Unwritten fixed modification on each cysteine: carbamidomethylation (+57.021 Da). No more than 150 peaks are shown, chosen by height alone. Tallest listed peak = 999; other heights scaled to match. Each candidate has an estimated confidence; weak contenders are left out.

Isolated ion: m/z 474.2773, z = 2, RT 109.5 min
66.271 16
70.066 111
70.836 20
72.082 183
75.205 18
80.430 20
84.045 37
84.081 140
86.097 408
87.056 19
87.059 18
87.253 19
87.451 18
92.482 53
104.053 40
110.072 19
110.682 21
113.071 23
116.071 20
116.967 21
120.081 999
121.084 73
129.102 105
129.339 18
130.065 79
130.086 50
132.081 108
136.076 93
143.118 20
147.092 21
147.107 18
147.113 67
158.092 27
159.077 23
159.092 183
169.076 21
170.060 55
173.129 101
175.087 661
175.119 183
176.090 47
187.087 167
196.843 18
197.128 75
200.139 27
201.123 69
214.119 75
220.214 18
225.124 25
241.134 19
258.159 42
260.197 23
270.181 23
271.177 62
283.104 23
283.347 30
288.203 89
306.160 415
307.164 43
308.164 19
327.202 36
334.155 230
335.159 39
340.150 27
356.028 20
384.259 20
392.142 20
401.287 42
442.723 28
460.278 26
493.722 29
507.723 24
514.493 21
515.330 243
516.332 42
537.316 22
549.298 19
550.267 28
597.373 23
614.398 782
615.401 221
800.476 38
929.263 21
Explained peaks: 175.119 y1, 288.203 y2, 401.287 y3, 515.330 y4, 614.398 y5, 800.476 y6, 334.155 b2, 158.092 y1-NH3, 271.177 y2-NH3, 384.259 y3-NH3, 597.373 y5-NH3, 306.160 a2, 214.119 int VN, 327.202 int VNI, 72.082 imm. V, 86.097 imm. L/I, 87.056 imm. N, 120.081 imm. F, 159.092 imm. W, 121.084 imm. F isotope, 307.164 a2 isotope, 308.164 a2 2nd isotope, 335.159 b2 isotope, 516.332 y4 isotope, 615.401 y5 isotope
Hits:
1) FWVNILR | 99%
PTMs: none
Monoisotopic mass: 946.5389 Da
Error: +1.2 ppm
Backbone bonds with an ion: 6 of 6
Source protein: Plexin b2a, tandem duplicate 1 (LOC127358667, A0A8C4EG40)
Precursor neutral mass: 946.540 Da

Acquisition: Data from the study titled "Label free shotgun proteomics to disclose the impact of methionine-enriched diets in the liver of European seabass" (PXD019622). In terms of species, the sample is from Dicentrarchus labrax. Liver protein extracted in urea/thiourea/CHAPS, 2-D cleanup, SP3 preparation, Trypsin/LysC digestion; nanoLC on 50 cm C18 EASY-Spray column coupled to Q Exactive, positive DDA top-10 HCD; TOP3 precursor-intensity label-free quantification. Experimental condition: material: liver; time: 85 days of feeding. Enzymatic digestion was performed using trypsin. Instrument = Q Exactive.